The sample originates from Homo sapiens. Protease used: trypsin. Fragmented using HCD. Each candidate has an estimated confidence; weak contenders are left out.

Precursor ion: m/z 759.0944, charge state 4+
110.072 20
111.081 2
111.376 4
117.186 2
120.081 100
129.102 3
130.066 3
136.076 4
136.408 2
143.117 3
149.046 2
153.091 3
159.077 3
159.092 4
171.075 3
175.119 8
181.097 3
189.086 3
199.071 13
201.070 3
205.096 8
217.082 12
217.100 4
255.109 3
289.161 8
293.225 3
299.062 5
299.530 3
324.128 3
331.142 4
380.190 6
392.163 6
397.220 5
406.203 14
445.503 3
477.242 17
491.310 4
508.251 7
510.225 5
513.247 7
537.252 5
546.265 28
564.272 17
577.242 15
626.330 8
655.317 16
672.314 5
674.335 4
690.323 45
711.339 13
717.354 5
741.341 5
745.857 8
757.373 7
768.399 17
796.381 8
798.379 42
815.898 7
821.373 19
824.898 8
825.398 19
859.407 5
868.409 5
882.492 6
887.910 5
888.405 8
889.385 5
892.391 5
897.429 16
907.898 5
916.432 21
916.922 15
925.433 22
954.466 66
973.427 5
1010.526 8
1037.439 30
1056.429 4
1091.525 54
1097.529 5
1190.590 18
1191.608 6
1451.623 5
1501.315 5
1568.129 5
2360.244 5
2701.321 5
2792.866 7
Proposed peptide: M[Oxidation]PFGQLMSEFGGSGTGGWVHGVSFSASGSR, probability 99%
Bond coverage: 21 of 29; Measured neutral mass: 3032.348 Da; Order not shown by the fragments: M1-F3, G4-Q5, S8-E9, G17-W18, S27-S29
What each peak is:
mz,ion
110.072,imm(H)
120.081,imm(F)
159.077,internal GT
159.092,imm(W)
175.119,y1
181.097,b2-CH4SO
189.086,internal SE-CO
199.071,internal SE-H2O
205.096,internal FG
217.082,internal SE
217.100,a2
392.163,b3
406.203,y4
477.242,y5
513.247,b5-CH4SO
537.252,y11-H2O++
546.265,y11++
564.272,y6
577.242,b5
626.330,b6-CH4SO
672.314,b6-H2O
674.335,internal PFGQLM
690.323,b6
711.339,y7
717.354,y14++
745.857,y15++
757.373,b7-CH4SO
796.381,y16++
798.379,y8
815.898,y17-H2O++
821.373,b7
824.898,y17++
859.407,y18-H2O++
868.409,y18++
887.910,y19-H2O++
888.405,y19-NH3++
897.429,y9
916.432,y20-H2O++
916.922,y20-NH3++
925.433,y20++
954.466,y10
1037.439,b9
1091.525,y11
1190.590,y12